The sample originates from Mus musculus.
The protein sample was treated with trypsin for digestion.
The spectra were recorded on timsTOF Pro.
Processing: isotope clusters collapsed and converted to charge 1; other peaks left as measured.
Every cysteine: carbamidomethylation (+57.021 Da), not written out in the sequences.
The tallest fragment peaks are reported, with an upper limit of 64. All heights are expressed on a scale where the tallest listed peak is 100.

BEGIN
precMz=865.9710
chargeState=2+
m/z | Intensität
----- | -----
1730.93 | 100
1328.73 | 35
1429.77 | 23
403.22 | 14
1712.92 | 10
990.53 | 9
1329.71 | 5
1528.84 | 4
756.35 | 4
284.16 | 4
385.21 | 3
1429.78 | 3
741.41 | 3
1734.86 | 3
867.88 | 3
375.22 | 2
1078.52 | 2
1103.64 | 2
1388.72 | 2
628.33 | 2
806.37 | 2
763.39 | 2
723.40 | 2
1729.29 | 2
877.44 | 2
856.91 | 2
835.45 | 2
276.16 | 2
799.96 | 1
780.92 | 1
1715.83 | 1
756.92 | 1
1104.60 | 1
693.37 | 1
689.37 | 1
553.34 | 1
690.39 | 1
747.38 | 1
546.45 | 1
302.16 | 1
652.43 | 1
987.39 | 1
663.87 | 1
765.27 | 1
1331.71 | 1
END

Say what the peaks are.
276.16 -> y2 | 877.44 -> y6 | 990.53 -> y7 | 1328.73 -> y10 | 1429.77 -> y11 | 1528.84 -> y12 | 403.22 -> b4 | 628.33 -> b6 | 741.41 -> b7 | 284.16 -> b3-H2O | 385.21 -> b4-H2O | 723.40 -> b7-H2O | 1730.93 -> precursor

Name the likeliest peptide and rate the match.
TTVTPQIINSK(+86.04)WEK
Reliability: 90%
Also possible: n/a

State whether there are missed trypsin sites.
Zero.

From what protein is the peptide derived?
Alpha-actinin-4 (Actn4, P57780), residues 613 to 626.

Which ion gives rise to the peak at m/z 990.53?
For m/z 990.53, the assignment is y7: the last 7 residues (INSKWEK), charge 1+.

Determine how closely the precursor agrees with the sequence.
m/z (calc) = 865.9698; error = +1.4 ppm.